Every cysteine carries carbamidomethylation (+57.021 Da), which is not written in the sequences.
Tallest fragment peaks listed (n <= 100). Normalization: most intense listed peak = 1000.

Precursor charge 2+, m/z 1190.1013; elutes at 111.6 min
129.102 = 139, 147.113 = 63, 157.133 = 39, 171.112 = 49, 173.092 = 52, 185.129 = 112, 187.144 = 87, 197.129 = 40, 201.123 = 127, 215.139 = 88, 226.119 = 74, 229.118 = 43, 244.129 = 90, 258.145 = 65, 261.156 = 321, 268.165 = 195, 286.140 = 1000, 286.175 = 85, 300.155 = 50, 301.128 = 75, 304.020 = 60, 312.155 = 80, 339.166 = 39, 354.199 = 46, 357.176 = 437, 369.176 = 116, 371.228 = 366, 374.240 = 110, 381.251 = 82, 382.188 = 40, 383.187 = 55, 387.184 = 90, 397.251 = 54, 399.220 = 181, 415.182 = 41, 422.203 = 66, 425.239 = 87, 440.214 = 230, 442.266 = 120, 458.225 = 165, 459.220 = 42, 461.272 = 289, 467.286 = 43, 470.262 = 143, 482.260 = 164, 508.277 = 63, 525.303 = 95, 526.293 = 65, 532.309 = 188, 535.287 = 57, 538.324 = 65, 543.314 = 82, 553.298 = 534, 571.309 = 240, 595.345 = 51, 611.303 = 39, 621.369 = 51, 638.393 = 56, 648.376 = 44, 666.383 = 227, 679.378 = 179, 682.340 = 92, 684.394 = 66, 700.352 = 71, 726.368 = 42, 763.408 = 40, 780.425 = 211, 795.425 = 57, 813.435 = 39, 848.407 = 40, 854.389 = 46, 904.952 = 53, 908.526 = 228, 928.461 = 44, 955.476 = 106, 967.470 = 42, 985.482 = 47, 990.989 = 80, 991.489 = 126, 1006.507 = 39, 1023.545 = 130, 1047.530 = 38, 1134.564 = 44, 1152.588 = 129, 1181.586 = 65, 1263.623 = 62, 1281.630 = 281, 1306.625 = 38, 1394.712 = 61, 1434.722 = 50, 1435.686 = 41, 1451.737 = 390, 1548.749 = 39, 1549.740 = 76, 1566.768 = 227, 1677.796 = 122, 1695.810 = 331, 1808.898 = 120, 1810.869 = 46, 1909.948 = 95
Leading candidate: LGDIATIEDGIEEDKTFASLNK
Estimated confidence: 99%
Competing matches: -
Formula: C103H167N25O39 | Error: +1.2 ppm | Intensity explained: 78% | From protein: Acriflavine resistance protein (HCBAA847_0630, A0AAI8QGE3) | Location: 247-268 | Observed mass: 2378.188 Da | Stretches of unproven order: L1-G2
Ion assignments: b3 at 286.140 | b6-H2O at 553.298 | int(GDIA) at 357.176 | y13 at 1451.737 | a4 at 371.228 | y15 at 1695.810 | y2 at 261.156 | y4 at 461.272 | y11 at 1281.630 | b6 at 571.309 | y8 at 908.526 | y14 at 1566.768 | b7-H2O at 666.383 | y7 at 780.425 | int(IAT-H2O) at 268.165 | y5 at 532.309 | b4 at 399.220 | y6 at 679.378 | b5 at 470.262 | y1-H2O at 129.102 | y9 at 1023.545 | y10 at 1152.588 | int(SL) at 201.123 | y18++ 13C at 991.489 | y15-H2O at 1677.796 | y16 at 1808.898 | a5 at 442.266 | int(IA) at 185.129 | y3 at 374.240 | y17++ at 955.476 | y17 at 1909.948 | y2-NH3 at 244.129 | int(TI) at 215.139 | int(TI-CO) at 187.144 | int(IAT) at 286.175 | a6 at 543.314 | y18++ at 990.989 | y14-NH3 at 1549.740 | b7 at 684.394 | a3 at 258.145 | precursor-NH3++ at 1181.586 | y1 at 147.113 | y11-H2O at 1263.623 | y12 at 1394.712 | b8-H2O at 795.425 | y16++ at 904.952 | int(AT) at 173.092 | y13-NH3 at 1434.722 | int(DIA) at 300.155 | b2 at 171.112 | b10 at 985.482 | b9 at 928.461 | int(DI) at 229.118 | y13++ at 726.368 | b10-H2O at 967.470 | int(IEDG) at 415.182 | y15++ at 848.407 | int(TI-H2O) at 197.129 | int(IA-CO) at 157.133 | b8 at 813.435 | y14-H2O at 1548.749 | y19++ at 1047.530

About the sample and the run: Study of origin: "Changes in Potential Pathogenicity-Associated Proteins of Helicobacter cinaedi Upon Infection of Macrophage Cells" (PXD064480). Origin (species): Helicobacter cinaedi CCUG 18818 = ATCC BAA-847. Conditions of this sample: strain: ATCC BAA-847. The digesting enzyme was trypsin. Spectra from Q Exactive HF.